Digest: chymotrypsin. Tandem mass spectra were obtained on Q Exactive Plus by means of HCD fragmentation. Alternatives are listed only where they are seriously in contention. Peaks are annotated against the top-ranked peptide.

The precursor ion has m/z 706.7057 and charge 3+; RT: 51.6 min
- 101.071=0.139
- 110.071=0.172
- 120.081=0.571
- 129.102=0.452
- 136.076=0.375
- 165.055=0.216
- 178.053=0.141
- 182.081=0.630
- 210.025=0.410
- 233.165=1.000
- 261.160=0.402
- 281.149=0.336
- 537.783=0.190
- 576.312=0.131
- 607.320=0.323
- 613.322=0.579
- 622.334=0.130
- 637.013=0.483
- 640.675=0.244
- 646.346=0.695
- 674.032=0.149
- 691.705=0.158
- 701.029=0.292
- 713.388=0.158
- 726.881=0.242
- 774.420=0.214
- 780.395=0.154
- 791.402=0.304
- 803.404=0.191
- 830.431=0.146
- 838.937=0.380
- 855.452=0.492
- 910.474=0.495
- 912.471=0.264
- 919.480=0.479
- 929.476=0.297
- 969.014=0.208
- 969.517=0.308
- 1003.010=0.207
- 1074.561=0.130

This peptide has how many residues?
A total of 17 residues.

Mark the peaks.
mz,ion
182.081,y1
281.149,y2
803.404,y6
929.476,y15²⁺
1003.010,y16²⁺
261.160,b2
1074.561,b9
537.783,b9²⁺
726.881,b12²⁺
791.402,b13²⁺
855.452,b14²⁺
919.480,b15²⁺
969.014,b16²⁺
910.474,b15-H2O²⁺
233.165,a2
701.029,parent-NH3³⁺
101.071,Imm-Q
110.071,Imm-H
120.081,Imm-F
136.076,Imm-Y
969.517,b16²⁺ iso1

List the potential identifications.
LFEGDREKVLQHEKQVY - 99%

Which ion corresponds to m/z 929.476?
Peak at m/z 929.476, assigned y15²⁺: the last 15 residues (EGDREKVLQHEKQVY), charge 2+.

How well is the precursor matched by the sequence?
Theoretical m/z = 706.7041, thus error = +2.2 ppm.